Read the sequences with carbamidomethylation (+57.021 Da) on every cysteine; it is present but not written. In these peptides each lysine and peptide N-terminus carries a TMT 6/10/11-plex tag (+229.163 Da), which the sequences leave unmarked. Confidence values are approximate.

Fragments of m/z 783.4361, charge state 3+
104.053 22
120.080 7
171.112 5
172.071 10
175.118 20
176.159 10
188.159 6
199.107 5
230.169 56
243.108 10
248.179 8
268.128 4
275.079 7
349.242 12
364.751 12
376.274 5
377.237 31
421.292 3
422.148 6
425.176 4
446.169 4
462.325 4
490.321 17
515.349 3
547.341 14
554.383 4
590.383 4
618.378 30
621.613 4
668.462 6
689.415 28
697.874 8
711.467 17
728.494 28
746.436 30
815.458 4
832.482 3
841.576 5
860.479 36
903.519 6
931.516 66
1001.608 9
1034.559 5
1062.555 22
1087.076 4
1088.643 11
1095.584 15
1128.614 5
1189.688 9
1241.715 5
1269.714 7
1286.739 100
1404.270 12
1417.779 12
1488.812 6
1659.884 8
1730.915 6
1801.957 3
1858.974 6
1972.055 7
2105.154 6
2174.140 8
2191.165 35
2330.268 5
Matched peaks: 104.05 is imm(M), 120.08 is imm(F), 171.11 is internal LG, 172.07 is internal GN, 175.12 is y1, 199.11 is internal PT, 230.17 is cleaved tag, 243.11 is internal AGN, 349.24 is a1, 364.75 is y4++, 377.24 is b1, 421.29 is y5++, 446.17 is internal PTSC, 462.33 is a2, 490.32 is b2, 515.35 is y2-NH3, 547.34 is b3, 554.38 is internal PVK, 590.38 is a4, 618.38 is b4, 689.42 is b5, 711.47 is y4-NH3, 728.49 is y4, 746.44 is b6, 832.48 is a7, 841.58 is y5, 860.48 is b7, 903.52 is a8, 931.52 is b8, 1001.61 is y6, 1034.56 is a9, 1062.56 is b9, 1088.64 is y7, 1189.69 is y8, 1269.71 is y9-NH3, 1286.74 is y9, 1417.78 is y10, 1488.81 is y11, 1659.88 is y13, 1730.92 is y14, 1801.96 is y15, 1858.97 is y16, 1972.06 is y17
Assignment: FLGAAGNAMPTSCIPVKR - 99%
Modifications: only the fixed ones
Calculated monoisotopic mass: 2347.2910 Da
Mass error: -1.9 ppm
Explained intensity: 81%
Bonds covered: 15 of 17
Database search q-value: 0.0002
Protein: UMOD/GP2/OIT3-like D8C domain-containing protein (NEMVEDRAFT_v1g239786, A7RPI5)
Observed mass: 2347.286 Da
Order not fixed by the main ion series: P15-K17

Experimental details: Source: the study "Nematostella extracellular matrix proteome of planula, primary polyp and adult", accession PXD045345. Source species: Nematostella vectensis. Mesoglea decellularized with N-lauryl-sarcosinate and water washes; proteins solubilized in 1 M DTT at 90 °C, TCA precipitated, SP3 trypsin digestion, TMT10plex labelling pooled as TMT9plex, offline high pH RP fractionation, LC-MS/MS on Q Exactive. Conditions of this sample: material: decellularized mesoglea (extracellular matrix). Digestion: trypsin. What were the spectra measured on? Q Exactive.